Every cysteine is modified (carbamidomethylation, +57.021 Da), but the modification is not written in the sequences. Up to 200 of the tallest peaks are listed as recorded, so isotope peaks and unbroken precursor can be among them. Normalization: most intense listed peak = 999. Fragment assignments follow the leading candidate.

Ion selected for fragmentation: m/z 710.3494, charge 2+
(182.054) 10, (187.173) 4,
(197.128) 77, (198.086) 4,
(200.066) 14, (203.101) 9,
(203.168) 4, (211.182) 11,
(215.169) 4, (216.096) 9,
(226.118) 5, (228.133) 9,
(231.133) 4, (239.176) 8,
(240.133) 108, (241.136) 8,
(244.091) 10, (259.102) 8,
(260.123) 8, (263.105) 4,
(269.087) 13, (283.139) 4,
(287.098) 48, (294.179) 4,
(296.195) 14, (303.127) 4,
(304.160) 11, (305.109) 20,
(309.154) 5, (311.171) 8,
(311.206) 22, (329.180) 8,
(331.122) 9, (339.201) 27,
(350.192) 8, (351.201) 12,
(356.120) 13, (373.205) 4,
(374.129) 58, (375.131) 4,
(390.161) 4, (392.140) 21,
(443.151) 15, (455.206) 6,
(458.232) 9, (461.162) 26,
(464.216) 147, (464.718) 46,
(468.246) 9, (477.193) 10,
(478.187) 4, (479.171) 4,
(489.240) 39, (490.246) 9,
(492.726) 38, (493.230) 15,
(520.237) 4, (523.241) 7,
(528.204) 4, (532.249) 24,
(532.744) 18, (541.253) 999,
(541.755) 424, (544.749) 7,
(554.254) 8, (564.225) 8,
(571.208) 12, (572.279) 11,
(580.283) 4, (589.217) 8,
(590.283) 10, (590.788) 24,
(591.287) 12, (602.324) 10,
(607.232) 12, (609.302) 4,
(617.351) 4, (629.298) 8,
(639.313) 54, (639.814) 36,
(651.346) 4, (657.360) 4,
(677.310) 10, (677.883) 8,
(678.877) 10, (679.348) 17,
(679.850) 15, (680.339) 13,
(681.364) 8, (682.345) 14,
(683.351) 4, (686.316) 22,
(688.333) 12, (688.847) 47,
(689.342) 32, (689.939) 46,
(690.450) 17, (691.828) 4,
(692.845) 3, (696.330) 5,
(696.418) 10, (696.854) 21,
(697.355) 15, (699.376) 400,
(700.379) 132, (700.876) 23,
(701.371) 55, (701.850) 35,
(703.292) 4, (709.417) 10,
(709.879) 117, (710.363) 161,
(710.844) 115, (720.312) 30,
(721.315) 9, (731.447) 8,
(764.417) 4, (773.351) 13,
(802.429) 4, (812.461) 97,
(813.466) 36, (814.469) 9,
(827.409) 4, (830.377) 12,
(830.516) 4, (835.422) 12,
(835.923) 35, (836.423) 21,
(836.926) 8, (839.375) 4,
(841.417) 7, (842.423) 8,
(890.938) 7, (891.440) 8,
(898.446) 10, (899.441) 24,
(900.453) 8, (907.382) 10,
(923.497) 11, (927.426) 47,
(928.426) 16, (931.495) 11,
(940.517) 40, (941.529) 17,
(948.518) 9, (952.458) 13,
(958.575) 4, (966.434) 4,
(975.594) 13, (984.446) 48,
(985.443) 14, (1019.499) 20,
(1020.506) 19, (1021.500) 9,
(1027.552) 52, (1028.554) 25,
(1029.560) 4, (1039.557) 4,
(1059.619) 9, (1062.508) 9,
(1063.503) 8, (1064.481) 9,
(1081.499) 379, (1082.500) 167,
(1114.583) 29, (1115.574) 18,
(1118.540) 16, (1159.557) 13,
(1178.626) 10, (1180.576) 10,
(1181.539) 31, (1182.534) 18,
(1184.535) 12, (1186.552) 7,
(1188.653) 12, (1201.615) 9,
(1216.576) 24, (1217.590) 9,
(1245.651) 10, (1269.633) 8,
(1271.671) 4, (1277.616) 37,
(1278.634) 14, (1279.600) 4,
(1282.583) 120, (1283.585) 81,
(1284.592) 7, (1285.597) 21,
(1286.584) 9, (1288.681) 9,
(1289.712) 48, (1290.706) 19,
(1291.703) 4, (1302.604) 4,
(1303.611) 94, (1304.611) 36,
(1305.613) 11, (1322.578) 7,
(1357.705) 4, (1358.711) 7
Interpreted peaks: 304.160 -> y2 | 458.232 -> y4 | 572.279 -> y5 | 629.298 -> y6 | 686.316 -> y7 | 773.351 -> y8 | 830.377 -> y9 | 927.426 -> y10 | 464.216 -> y10^2+ | 984.446 -> y11 | 492.726 -> y11^2+ | 1081.499 -> y12 | 541.253 -> y12^2+ | 1180.576 -> y13 | 590.788 -> y13^2+ | 1277.616 -> y14 | 639.313 -> y14^2+ | 240.133 -> b2 | 339.201 -> b3 | 455.206 -> y10-18^2+ | 966.434 -> y11-18 | 1064.481 -> y12-17 | 532.249 -> y12-18^2+ | 532.744 -> y12-17^2+ | 311.206 -> a3 | 197.128 -> int PV | 259.102 -> int GSGG | 294.179 -> int PVP | 309.154 -> int PGPG | 351.201 -> int PVPG | 241.136 -> b2 isotope | 464.718 -> y10^2+ isotope | 493.230 -> y11^2+ isotope | 541.755 -> y12^2+ isotope | 591.287 -> y13^2+ isotope | 639.814 -> y14^2+ isotope | 928.426 -> y10 isotope | 985.443 -> y11 isotope | 1082.500 -> y12 isotope
Assignment: (+43.01)-VPVPGPGSGGNGPER (99%)
PTMs: carbamylation on the N-terminus
Calculated monoisotopic mass: 1418.6902 Da
Neutral mass: 1418.684 Da
Stretches of unproven order: G12-P13, E14-R15

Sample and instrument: Source organism: Homo sapiens. Sample conditions: strain: BT-474; material: cultured breast cancer cells; extract: full proteome, hydrophilic strong anion exchange fractionation; fraction: 4. The proteins had been digested by trypsin. For these spectra the fragmentation method was HCD.